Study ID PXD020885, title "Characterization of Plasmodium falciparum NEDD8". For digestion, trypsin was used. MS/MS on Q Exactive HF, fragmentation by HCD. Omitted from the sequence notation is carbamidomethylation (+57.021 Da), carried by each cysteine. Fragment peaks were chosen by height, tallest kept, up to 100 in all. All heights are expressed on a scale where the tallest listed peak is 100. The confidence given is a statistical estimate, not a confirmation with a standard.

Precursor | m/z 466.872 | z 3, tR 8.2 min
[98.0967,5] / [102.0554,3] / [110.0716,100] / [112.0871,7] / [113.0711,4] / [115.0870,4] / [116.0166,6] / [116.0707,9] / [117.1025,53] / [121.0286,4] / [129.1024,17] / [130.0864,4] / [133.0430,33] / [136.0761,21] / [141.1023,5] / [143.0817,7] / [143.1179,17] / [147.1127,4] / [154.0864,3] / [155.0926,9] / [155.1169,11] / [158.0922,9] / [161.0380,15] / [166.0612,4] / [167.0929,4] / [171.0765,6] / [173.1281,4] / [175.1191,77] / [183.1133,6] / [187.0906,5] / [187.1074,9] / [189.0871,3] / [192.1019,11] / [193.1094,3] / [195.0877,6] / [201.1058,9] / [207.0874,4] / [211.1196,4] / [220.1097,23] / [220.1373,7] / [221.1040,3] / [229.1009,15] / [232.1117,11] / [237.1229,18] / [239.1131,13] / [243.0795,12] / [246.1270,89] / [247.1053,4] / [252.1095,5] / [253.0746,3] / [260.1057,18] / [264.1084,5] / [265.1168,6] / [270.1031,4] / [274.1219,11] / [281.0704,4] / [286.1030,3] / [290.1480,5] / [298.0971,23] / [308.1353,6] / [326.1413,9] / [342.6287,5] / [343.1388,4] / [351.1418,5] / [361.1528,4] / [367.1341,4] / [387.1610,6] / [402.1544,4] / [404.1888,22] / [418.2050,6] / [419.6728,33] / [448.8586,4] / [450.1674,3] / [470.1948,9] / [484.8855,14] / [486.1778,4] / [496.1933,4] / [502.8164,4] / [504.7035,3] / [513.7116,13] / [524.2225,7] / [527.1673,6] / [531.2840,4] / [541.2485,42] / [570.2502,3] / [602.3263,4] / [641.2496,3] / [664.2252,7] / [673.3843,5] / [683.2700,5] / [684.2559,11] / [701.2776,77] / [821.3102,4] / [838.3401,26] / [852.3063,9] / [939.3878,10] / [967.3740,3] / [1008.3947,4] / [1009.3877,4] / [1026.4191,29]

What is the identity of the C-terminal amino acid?
R, that is, arginine.

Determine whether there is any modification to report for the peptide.
Nope.

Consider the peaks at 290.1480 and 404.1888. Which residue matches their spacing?
The gap comes to 114.0408. The residue that fits is asparagine (N), residue mass 114.0429.

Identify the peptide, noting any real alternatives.
VCISTHCHNDR (prob. 0.99)

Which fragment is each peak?
175.12 -> y1 +R | 290.15 -> y2 +D | 404.19 -> y3 +N | 541.25 -> y4 +H | 701.28 -> y5 +C | 351.14 -> y5^2+ | 838.34 -> y6 +H | 419.67 -> y6^2+ | 939.39 -> y7 +T | 470.19 -> y7^2+ | 1026.42 -> y8 +S | 513.71 -> y8^2+ | 570.25 -> y9^2+ +I | 260.11 -> b2 +VC | 158.09 -> y1-NH3 | 387.16 -> y3-NH3 | 524.22 -> y4-NH3 | 683.27 -> y5-H2O | 684.26 -> y5-NH3 | 342.63 -> y5-NH3^2+ | 821.31 -> y6-NH3 | 1008.39 -> y8-H2O | 1009.39 -> y8-NH3 | 504.70 -> y8-H2O^2+ | 232.11 -> a2 | 171.08 -> ST-H2O internal | 189.09 -> ST internal | 211.12 -> TH-CO internal | 221.10 -> TH-H2O internal | 239.11 -> TH internal | 246.13 -> CI-CO internal | 252.11 -> HN internal | 270.10 -> HC-CO internal | 274.12 -> CI internal | 298.10 -> HC internal | 361.15 -> CIS internal | 367.13 -> HND internal | 486.18 -> STHC internal | 527.17 -> CHND internal | 110.07 -> immonium H | 112.09 -> immonium R-NH3 | 133.04 -> immonium C(cam)

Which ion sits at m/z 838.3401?
It is y6 at m/z 838.3401: the last 6 residues (HCHNDR), charge 1+.

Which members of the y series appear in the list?
y1, y2, y3, y4, y5, y6, y7, y8 and y9.

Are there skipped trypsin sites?
Count: 0.

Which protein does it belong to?
2-isopropylmalate synthase 2, mitochondrial (LEU9, Q12166), residues 269 to 279; it is shared, with other genes numbering 1.